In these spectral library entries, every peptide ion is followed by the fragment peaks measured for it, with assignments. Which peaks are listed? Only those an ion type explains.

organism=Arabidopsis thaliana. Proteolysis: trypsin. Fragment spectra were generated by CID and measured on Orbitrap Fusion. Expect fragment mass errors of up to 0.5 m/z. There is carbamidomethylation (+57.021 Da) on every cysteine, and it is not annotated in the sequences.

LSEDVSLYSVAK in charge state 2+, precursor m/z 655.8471
- mz[375.2]=103 (y7-H2O^2)
- mz[404.1]=173 (y4)
- mz[516.3]=125 (a5)
- mz[526.2]=175 (b5-H2O)
- mz[544.2]=315 (b5)
- mz[567.1]=234 (y5)
- mz[599.2]=573 (y11^2)
- mz[646.9]=999 (precursor-H2O^2)
- mz[680.4]=214 (y6)
- mz[767.4]=965 (y7)
- mz[768.4]=208 (y7 13C)
- mz[866.4]=140 (y8)
- mz[1110.6]=299 (y10)
Reliability: near certain

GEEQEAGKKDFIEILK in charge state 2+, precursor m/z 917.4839
- mz[373.3]=299 (y3)
- mz[644.2]=375 (b6)
- mz[762.5]=482 (y6)
- mz[824.5]=293 (y14^2)
- mz[877.6]=732 (y7)
- mz[908.9]=999 (precursor-H2O^2)
- mz[1005.5]=435 (y8)
- mz[1072.4]=357 (b10)
- mz[1261.9]=260 (y11)
Reliability: near certain